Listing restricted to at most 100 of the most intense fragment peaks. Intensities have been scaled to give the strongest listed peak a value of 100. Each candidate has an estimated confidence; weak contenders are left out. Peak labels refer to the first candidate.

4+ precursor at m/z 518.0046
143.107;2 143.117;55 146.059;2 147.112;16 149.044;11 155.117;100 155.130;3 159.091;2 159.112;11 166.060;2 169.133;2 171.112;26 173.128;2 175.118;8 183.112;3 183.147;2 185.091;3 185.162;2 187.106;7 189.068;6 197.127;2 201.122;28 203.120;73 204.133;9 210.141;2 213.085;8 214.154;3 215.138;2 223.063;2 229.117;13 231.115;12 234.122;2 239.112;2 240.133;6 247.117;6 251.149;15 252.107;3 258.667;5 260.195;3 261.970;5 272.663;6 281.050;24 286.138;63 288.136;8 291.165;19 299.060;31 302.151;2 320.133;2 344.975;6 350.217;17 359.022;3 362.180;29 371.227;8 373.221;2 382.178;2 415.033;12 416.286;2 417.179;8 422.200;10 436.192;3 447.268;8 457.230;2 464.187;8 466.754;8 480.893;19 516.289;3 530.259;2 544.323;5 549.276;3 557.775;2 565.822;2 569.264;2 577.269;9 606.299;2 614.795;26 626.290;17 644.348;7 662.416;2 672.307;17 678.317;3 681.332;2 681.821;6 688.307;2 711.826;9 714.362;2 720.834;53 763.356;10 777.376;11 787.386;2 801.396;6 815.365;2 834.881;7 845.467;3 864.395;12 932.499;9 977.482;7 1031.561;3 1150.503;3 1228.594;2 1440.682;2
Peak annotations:
147.112	y1 +K
204.133	y2 +G
291.165	y3 +S
422.200	y4 +M
626.290	y6 +GF
763.356	y7 +H
382.178	y7 2+
864.395	y8 +T
977.482	y9 +L
557.775	y10 2+ +H
1228.594	y12 +GG
614.795	y12 2+
672.307	y13 2+ +D
720.834	y14 2+ +P
480.893	y14 3+
777.376	y15 2+ +L
834.881	y16 2+ +D
231.115	b2 +VM
288.136	b3 +G
187.106	y2-NH3
711.826	y14-H2O 2+
203.120	a2
252.107	int(GGH)
286.138	int(GLD)
302.151	int(MGL)
417.179	int(MGLD)
464.187	int(PDGGH)
577.269	int(PDGGHL)
Rank 1: VMGLDLPDGGHLTHGFMSGK [secure]
PTMs: none; Chemical formula: C90H141N25O27S2; Error: +1.1 ppm; Protein: glycine hydroxymethyltransferase (TRIADDRAFT_53932, B3RMF1); Residues: 151-170; Neutral mass: 2067.989 Da
Likely also present: IHVPPISVEKDEIVVSGEKDGVLK, charge 5, m/z 518.29; its peaks: b2 251.149, y2 260.195, b3 350.217, y4 416.286, b4 447.268, b5 544.323, y8 845.467, y9 932.499, y10 1031.561

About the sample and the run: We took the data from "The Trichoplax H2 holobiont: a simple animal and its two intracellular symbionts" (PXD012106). Sample species: Trichoplax sp. H2. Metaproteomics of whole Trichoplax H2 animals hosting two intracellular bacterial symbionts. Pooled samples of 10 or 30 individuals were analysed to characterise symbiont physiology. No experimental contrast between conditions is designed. Sample details: material: whole animals. Protein digestion was performed with trypsin. Instrument: Q Exactive (fragmentation by HCD).